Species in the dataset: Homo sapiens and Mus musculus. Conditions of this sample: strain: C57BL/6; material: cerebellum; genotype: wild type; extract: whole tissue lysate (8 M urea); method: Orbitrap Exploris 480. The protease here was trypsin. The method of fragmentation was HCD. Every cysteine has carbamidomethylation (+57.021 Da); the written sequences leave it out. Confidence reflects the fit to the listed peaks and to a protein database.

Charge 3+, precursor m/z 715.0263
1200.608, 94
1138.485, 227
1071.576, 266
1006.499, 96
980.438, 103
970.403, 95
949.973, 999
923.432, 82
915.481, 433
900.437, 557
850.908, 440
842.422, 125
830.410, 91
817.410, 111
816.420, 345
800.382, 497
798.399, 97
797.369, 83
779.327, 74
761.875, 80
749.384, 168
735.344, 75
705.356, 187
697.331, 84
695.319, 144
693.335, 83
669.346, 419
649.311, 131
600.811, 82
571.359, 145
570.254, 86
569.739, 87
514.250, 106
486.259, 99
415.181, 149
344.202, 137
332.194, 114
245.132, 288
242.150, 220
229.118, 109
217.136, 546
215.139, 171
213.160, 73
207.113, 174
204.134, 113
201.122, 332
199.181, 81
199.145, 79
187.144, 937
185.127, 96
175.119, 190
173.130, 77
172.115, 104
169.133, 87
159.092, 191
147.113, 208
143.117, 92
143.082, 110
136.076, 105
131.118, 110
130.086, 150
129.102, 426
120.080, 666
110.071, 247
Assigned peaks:
m/z 175.119: y1 +R
m/z 798.399: y6
m/z 800.382: y13++
m/z 850.908: y14++ +T
m/z 900.437: y15++ +V
m/z 949.973: y16++ +V
m/z 1006.499: y17++ +I
m/z 245.132: b2 +MI
m/z 344.202: b3 +V
m/z 217.136: a2
m/z 120.080: imm(F)
Best hit: MIVVTPNRTMSDFTVFER, probability 90%
Chemical formula: C94H151N25O28S2; Error: -1.5 ppm; Intensity explained: 34%; Bonds covered: 7 of 17; Order taken from the database: P6-D12, F13-E17